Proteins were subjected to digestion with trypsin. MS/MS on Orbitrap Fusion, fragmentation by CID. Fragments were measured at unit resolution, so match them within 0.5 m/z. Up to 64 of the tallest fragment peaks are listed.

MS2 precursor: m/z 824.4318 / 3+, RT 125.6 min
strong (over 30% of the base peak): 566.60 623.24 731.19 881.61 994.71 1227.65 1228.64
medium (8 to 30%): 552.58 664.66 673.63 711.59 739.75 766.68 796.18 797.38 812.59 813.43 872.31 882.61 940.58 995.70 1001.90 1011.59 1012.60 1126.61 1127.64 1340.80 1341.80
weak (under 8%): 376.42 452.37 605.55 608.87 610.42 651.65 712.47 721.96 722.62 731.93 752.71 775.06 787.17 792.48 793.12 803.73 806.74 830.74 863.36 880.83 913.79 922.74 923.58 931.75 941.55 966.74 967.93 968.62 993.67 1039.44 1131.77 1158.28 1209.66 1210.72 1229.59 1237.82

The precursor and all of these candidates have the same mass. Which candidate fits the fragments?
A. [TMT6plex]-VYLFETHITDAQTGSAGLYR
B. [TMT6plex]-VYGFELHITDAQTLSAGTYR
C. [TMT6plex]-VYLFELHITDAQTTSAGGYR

C, i.e. [TMT6plex]-VYLFELHITDAQTTSAGGYR. Per candidate, the matched b and y ions number 4 for A, 0 for B and 25 for C.

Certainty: high
Ion assignments: [(452.37, "y4"), (566.60, "b7++"), (605.55, "b3"), (610.42, "y6"), (623.24, "y17+++ or b8++"), (664.66, "b9-H2O++"), (673.63, "b9++"), (711.59, "y7"), (712.47, "y7 13C"), (731.19, "b10++"), (739.75, "y14++"), (752.71, "b4"), (766.68, "b11++"), (796.18, "y15++"), (812.59, "y8"), (813.43, "y8 13C"), (830.74, "b12++"), (872.31, "b13-H2O++"), (881.61, "b5"), (882.61, "b5 13C"), (931.75, "b14++"), (940.58, "y9"), (941.55, "y9 13C"), (994.71, "b6"), (995.70, "b6 13C"), (1001.90, "b16-H2O++"), (1011.59, "y10"), (1012.60, "y10 13C"), (1126.61, "y11"), (1127.64, "y11 13C"), (1131.77, "b7"), (1209.66, "y12-H2O"), (1210.72, "y12-H2O 13C"), (1227.65, "y12"), (1228.64, "y12 13C"), (1340.80, "y13"), (1341.80, "y13 13C")]